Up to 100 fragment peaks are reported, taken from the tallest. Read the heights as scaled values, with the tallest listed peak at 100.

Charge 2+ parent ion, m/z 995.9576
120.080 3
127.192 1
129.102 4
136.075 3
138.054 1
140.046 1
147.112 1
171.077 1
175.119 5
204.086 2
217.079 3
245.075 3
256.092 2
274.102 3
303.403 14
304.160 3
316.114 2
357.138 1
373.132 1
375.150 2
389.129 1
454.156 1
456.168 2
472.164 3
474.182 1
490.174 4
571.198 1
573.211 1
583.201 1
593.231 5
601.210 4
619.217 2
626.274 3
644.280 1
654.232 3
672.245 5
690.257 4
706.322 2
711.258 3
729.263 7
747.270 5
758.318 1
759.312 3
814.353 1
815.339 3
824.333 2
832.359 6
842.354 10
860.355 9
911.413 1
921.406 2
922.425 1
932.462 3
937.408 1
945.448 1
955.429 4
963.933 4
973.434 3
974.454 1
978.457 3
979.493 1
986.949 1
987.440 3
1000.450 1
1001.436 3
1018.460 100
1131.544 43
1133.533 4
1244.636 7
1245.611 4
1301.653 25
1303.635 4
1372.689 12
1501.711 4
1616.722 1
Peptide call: TDGTDEAGIIPSQIC[+57.0215]EER - 99%
Molecular formula: C80H131N23O34S | Monoisotopic mass: 1989.8949 Da | Error: +2.9 ppm | Explained intensity: 75% | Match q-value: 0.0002 | Order not fixed by the main ion series: T1-D2, S12-Q13, C15-E16
Fragment ions:
y1	175.119
b2	217.079
int. DE	245.075
b3-H2O	256.092
b3	274.102
y2	304.160
int. DEA	316.114
b4-H2O	357.138
int. DEAG	373.132
b4	375.150
int. DGTD	389.129
b5-H2O	472.164
b5	490.174
y4	593.231
b6-H2O	601.210
b6	619.217
b7-H2O	672.245
b7	690.257
y5	706.322
b8-H2O	729.263
b8	747.270
b9-H2O	842.354
b9	860.355
y7	921.406
a10	945.448
b10-H2O	955.429
b10	973.434
p-H2O^2	986.949
p-NH3^2	987.440
y8-H2O	1000.450
y8-NH3	1001.436
y8	1018.460
y9	1131.544
y10	1244.636
y11	1301.653
y12	1372.689
y13	1501.711

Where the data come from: Peptides were generated by digestion with trypsin. Precursors were fragmented using HCD.